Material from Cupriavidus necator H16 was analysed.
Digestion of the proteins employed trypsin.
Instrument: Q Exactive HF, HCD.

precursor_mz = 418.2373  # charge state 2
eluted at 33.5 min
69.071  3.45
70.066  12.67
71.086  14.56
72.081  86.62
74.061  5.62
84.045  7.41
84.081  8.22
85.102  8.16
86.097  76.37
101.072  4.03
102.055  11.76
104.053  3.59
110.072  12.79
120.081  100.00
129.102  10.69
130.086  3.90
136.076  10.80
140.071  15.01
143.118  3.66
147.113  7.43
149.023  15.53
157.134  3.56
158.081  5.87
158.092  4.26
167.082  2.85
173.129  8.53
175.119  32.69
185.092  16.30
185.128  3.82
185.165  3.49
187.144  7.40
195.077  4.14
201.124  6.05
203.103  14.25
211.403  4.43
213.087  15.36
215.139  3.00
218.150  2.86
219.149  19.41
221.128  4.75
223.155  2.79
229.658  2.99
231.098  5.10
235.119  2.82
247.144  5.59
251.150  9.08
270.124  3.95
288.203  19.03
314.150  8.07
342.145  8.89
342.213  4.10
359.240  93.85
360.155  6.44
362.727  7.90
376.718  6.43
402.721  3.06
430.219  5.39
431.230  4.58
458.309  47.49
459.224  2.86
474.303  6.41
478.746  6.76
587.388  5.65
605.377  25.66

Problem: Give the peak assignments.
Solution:
  175.119 y_1
  288.203 y_2
  359.240 y_3
  458.309 y_4
  229.658 y_4^2+
  605.377 y_5
  231.098 b_2
  158.092 y_1-17
  342.213 y_3-17
  213.087 b_2-18
  360.155 b_3-18
  459.224 b_4-18
  102.055 a_1
  203.103 a_2
  157.134 AI-28 internal
  185.128 AI internal
  219.149 FV-28 internal
  247.144 FV internal
  72.081 V immonium
  74.061 T immonium
  84.045 E-18 immonium
  86.097 L/I immonium
  120.081 F immonium

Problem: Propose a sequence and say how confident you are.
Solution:
#1 ETFVAIR - 98%

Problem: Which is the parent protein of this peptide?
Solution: Glucose-6-phosphate 1-dehydrogenase (zwf2, Q0K136), residues 323 to 329.

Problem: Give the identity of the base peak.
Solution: You are looking at F immonium at m/z 120.081, which corresponds to the immonium ion of phenylalanine.